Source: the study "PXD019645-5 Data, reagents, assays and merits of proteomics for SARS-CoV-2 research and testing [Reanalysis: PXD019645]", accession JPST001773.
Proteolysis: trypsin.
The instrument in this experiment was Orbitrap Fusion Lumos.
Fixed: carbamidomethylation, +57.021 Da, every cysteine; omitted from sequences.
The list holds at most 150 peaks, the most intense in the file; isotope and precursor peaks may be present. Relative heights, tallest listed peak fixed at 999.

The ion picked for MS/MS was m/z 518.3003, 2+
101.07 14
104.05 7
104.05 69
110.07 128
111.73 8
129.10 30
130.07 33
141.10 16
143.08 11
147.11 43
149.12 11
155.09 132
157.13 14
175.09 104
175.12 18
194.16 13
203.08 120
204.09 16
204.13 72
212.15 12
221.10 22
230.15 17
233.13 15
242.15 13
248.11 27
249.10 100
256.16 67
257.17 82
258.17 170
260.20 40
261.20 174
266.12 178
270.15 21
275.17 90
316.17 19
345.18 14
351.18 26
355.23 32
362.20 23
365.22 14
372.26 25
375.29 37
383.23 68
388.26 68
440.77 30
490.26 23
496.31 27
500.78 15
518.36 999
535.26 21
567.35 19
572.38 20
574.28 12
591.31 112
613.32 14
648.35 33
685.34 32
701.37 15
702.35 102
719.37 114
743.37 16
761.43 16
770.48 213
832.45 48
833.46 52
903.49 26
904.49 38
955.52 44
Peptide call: [Acetyl]-LNLHQIQK
Match confidence: 90%
Other possibilities: n/a
Modified residues: acetylation on the N-terminus
Chemical formula: C46H78N14O13
Explained intensity: 14%
Order taken from the database: L1-N2, H4-Q5
Assigned peaks:
y1	147.11
y2	275.17
y3	388.26
b2	270.15
b3	383.23
b5	648.35
b6	761.43
y1-H2O	129.10
b3-H2O	365.22
b5-NH3^2+	316.17
a2	242.15
a3	355.23
immonium Q	101.07
immonium H	110.07